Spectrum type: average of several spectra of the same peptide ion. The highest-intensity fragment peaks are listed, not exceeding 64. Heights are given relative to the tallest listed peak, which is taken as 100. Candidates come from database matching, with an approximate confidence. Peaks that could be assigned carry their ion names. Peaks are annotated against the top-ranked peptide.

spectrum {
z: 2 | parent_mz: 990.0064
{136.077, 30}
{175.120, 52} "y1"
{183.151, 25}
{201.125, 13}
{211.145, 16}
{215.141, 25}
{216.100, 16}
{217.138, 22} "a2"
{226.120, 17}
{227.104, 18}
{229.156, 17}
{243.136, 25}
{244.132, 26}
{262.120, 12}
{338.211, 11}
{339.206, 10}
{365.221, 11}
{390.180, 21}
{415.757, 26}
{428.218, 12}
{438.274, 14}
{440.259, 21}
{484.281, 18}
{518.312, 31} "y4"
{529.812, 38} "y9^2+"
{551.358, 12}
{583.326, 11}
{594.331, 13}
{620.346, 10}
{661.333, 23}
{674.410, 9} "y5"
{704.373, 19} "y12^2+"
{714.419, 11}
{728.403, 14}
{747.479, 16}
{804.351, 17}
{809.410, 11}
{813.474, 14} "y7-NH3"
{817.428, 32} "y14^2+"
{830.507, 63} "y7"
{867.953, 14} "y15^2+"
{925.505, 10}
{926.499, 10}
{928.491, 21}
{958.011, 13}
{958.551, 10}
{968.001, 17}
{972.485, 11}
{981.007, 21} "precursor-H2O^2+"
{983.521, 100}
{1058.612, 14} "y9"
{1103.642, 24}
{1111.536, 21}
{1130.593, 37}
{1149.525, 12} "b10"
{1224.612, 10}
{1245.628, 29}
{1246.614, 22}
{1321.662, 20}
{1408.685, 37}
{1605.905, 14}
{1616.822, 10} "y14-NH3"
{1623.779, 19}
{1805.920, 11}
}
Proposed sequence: MLTPESFDLDGVRPFVR (70%) or MLTPESFDLN[Deamidated]GVRPFVR (20%)

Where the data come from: In terms of species, the sample is from Escherichia coli. Fragmentation: HCD.